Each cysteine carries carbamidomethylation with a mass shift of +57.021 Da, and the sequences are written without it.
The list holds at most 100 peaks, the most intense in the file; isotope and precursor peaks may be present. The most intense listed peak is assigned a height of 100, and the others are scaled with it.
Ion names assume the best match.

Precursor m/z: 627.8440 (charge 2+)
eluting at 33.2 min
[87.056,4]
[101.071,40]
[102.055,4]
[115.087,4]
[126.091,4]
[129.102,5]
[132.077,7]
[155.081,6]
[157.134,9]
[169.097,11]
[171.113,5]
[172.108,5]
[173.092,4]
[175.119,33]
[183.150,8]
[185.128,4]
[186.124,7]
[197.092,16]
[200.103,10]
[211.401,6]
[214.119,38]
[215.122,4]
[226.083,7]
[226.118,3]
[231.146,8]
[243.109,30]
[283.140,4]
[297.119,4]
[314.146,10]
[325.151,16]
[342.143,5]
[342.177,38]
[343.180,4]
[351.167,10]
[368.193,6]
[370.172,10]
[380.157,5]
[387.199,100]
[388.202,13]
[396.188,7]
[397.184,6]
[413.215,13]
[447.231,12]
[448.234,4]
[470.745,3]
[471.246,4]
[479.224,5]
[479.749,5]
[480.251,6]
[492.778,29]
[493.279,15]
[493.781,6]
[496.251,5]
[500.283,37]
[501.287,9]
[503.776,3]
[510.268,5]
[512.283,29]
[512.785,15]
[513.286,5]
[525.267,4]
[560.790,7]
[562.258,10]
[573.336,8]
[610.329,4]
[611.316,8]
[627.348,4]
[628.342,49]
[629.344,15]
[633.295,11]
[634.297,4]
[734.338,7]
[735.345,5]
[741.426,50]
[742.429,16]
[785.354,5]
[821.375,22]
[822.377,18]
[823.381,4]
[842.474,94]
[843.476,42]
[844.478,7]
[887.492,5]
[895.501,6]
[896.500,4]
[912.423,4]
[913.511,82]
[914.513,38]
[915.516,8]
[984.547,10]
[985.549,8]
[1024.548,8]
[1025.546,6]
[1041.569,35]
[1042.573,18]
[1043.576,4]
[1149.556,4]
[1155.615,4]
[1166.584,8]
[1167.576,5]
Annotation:
87.056 immonium N
101.071 immonium Q
155.081 int AT-H2O
172.108 int QA-CO
173.092 int AT
175.119 y1
186.124 a2
197.092 b2-NH3
200.103 int QA
214.119 b2
215.122 b2 13C
243.109 int NQ
314.146 int NQA
325.151 b3-NH3
342.177 b3
343.180 b3 13C
370.172 y3-NH3
387.199 y3
388.202 y3 13C
396.188 b4-NH3
413.215 b4
496.251 b5-H2O
500.283 y4
501.287 y4 13C
512.283 y9-H2O++
512.785 y9-H2O++ 13C
513.286 y9-H2O++ 13C2
611.316 y5-NH3
741.426 y6
742.429 y6 13C
842.474 y7
843.476 y7 13C
844.478 y7 13C2
895.501 y8-H2O
896.500 y8-H2O 13C
913.511 y8
914.513 y8 13C
915.516 y8 13C2
1024.548 y9-NH3
1025.546 y9-NH3 13C
1041.569 y9
1042.573 y9 13C
1043.576 y9 13C2
1155.615 y10
Top hit: VNQATLQIPDR (0.99)
Modifications: none | Precursor mass error: +0.5 ppm | Share of listed intensity explained: 68% | Bond coverage: 8 of 10 | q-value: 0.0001 | From protein: Slr0552 protein (slr0552, Q55514) | Position in protein: 173-183 | Protein's organism: Synechocystis sp.

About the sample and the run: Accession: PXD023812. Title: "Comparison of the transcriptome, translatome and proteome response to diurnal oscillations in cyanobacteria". The specimen is from Synechocystis sp. PCC 6803 substr. GT-I. Sample details: strain: PCC 6803 substrain GT-I; material: cells; medium: BG-11; setting: turbidostat photobioreactor, artificial day-night light regime, 7% CO2. Enzyme used for proteolysis: trypsin. Note that the data were acquired on Q Exactive HF with HCD fragmentation.